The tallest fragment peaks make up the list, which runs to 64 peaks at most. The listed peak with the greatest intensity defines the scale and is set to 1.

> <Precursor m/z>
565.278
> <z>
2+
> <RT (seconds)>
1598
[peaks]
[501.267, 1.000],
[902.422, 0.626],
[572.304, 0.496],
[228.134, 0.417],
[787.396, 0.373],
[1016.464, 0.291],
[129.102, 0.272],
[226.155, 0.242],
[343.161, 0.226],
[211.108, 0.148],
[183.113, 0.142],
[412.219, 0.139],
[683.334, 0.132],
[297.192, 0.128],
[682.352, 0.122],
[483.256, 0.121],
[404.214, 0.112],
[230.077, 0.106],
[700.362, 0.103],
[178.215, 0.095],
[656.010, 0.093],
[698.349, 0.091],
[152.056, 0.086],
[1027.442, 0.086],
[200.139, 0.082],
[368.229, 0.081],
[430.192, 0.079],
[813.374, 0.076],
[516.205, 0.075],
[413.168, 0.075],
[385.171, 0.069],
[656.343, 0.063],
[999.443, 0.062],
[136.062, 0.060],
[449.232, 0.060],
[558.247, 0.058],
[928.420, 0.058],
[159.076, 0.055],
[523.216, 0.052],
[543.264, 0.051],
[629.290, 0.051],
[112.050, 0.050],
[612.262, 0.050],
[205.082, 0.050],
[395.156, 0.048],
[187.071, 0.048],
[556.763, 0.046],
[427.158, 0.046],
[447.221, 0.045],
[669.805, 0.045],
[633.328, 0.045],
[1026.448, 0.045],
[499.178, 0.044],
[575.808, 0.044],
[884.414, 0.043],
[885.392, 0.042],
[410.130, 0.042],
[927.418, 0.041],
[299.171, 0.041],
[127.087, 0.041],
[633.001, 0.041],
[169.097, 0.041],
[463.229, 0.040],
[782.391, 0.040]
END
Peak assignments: 205.082 [y2]; 404.214 [y4]; 501.267 [y5]; 572.304 [y6]; 700.362 [y7]; 787.396 [y8]; 902.422 [y9]; 1016.464 [y10]; 228.134 [b2]; 343.161 [b3]; 430.192 [b4]; 558.247 [b5]; 629.290 [b6]; 187.071 [y2-H2O]; 483.256 [y5-H2O]; 682.352 [y7-H2O]; 683.334 [y7-NH3]; 884.414 [y9-H2O]; 885.392 [y9-NH3]; 999.443 [y10-NH3]; 211.108 [b2-NH3]; 413.168 [b4-NH3]; 612.262 [b6-NH3]; 200.139 [a2]; 556.763 [p-NH3²⁺]; 169.097 [AP internal]; 226.155 [PK internal]; 230.077 [ND internal]; 297.192 [APK internal]; 368.229 [APKA internal]; 412.219 [PKAD internal]
Peptide candidates:
* LNDSQAPKADA	99%
Mods: none
Elemental formula: C46H76N14O19
Calculated monoisotopic mass: 1128.5411 Da
Intensity explained: 72%
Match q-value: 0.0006
Species: Staphylococcus aureus
Precursor neutral mass: 1128.541 Da

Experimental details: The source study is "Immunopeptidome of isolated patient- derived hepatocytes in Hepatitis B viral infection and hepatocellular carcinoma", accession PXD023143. organism=Homo sapiens. Recorded for this sample: extract: HLA-I bound peptides (immunoprecipitation). The spectra come from peptides that were not subjected to protease digestion. Acquisition details: instrument Orbitrap Fusion Lumos, fragmentation HCD.